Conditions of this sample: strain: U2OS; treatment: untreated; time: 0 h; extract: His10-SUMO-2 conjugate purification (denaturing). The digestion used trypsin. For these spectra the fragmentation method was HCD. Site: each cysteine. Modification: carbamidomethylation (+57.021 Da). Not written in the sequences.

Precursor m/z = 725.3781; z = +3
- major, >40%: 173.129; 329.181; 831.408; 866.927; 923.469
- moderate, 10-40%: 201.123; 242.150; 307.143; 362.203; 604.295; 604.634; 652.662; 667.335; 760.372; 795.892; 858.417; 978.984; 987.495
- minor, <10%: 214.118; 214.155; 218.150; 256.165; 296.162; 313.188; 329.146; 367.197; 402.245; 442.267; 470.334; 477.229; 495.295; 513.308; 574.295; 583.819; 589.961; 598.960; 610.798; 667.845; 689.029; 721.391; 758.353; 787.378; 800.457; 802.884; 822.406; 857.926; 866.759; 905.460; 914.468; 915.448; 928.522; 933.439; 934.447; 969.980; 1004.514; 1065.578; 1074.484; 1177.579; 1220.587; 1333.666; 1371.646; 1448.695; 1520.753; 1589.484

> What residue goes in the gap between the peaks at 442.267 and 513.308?
The gap is 71.041, which matches alanine (A), residue mass 71.037.

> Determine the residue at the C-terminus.
K, lysine.

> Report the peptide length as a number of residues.
The peptide is 21 residues long.

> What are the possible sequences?
SLQLAAAADLSENKREDGSAK (prob. 90%)

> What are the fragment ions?
218.150 = y2+; 362.203 = y4+; 477.229 = y5+; 1004.514 = y9+; 1220.587 = y11+; 610.798 = y11++; 1333.666 = y12+; 667.335 = y12++; 1448.695 = y13+; 760.372 = y14++; 795.892 = y15++; 831.408 = y16++; 866.927 = y17++; 923.469 = y18++; 987.495 = y19++; 201.123 = b2+; 329.181 = b3+; 442.267 = b4+; 513.308 = b5+; 978.984 = b19++; 787.378 = y15-NH3++; 822.406 = y16-H2O++; 857.926 = y17-H2O++; 858.417 = y17-NH3++; 914.468 = y18-H2O++; 495.295 = b5-H2O+; 969.980 = b19-H2O++; 173.129 = a2+; 214.118 = int(AAA); 214.155 = int(LQ-CO); 242.150 = int(LQ); 256.165 = int(LAA); 313.188 = int(QLA); 329.146 = int(AAAD)

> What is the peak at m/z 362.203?
The ion y4+ gives the peak at m/z 362.203; it corresponds to the last 4 residues (GSAK), charge 1+.

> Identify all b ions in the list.
b2, b3, b4, b5 and b19.